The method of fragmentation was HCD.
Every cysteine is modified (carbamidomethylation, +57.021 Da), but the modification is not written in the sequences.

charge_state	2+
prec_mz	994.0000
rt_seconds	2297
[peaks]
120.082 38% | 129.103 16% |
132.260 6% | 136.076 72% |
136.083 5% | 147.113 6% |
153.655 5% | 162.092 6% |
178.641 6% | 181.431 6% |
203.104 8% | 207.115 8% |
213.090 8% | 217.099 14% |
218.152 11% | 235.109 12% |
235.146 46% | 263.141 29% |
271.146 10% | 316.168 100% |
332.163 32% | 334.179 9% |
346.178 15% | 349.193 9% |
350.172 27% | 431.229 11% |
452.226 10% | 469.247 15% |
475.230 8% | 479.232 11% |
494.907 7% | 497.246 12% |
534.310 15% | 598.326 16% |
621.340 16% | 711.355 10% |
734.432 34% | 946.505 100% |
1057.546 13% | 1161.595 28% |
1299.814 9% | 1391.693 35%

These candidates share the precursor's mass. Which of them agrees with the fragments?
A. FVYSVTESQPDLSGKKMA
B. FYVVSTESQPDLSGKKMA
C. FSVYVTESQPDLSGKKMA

Best fit: C
Tally of matched b and y ions: 8 for A, 7 for B and 10 for C.

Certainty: very strong, 99%
Fragment assignments:
mz,ion
946.505,y9
316.168,b3-H2O
136.076,imm. Y
235.146,int. VY-CO
120.082,imm. F
1391.693,y13
734.432,y7
332.163,y3-NH3
263.141,int. VY
1161.595,y11
350.172,int. SVY
621.340,y6
598.326,int. PDLSGK
534.310,y5
469.247,a4
217.099,b2-H2O
1057.546,y10-NH3
497.246,b4
235.109,b2
479.232,b4-H2O
349.193,y3
334.179,b3
207.115,a2
213.090,int. PD